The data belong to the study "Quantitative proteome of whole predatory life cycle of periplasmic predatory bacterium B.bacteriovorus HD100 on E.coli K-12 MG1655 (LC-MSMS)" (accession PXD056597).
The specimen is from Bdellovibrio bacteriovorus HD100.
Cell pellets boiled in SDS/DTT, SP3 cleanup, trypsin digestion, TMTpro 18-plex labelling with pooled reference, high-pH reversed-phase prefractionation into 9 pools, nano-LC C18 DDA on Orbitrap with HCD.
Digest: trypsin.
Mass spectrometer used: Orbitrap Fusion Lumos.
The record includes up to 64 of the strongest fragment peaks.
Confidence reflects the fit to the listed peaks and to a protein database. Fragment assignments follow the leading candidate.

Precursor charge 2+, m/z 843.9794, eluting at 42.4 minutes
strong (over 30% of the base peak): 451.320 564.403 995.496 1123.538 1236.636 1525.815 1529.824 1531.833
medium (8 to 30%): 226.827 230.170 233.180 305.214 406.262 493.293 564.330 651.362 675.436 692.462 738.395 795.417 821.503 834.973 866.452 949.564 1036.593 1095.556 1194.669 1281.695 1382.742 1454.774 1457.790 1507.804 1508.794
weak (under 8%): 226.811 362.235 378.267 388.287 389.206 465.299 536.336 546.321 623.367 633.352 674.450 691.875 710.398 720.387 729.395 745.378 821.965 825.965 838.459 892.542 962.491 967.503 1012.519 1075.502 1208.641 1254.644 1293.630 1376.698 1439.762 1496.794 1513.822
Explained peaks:
305.214 tag ion
378.267 a1
406.262 b1
451.320 y1
465.299 a2
493.293 b2
536.336 a3
546.321 b3-H2O
564.330 b3
564.403 y2
623.367 a4
633.352 b4-H2O
651.362 b4
674.450 y3-H2O
675.436 y3-NH3
692.462 y3
710.398 a5
720.387 b5-H2O
738.395 b5
795.417 b6
821.503 y4
834.973 precursor-H2O++
838.459 a7
866.452 b7
892.542 y5
949.564 y6
967.503 a8
995.496 b8
1036.593 y7
1194.669 y9
1208.641 a10
1236.636 b10
1281.695 y10
Rank 1: [TMTpro]-TSASSGAEQIK[TMTpro]
Confidence: 0.99
Mods: a TMTpro tag on the N-terminus and a TMTpro tag on K11
Molecular formula: C59[13C]14H125N15[15N]4O25
Calculated monoisotopic mass: 1685.9445 Da
Mass error: -0.2 ppm
Explained intensity: 54%
Backbone bonds with an ion: 10 of 10
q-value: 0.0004
Protein: Putative pilus assembly transmembrane protein (PilQ, Q6MRH2)
Protein positions: 492-502
Neutral mass: 1685.944 Da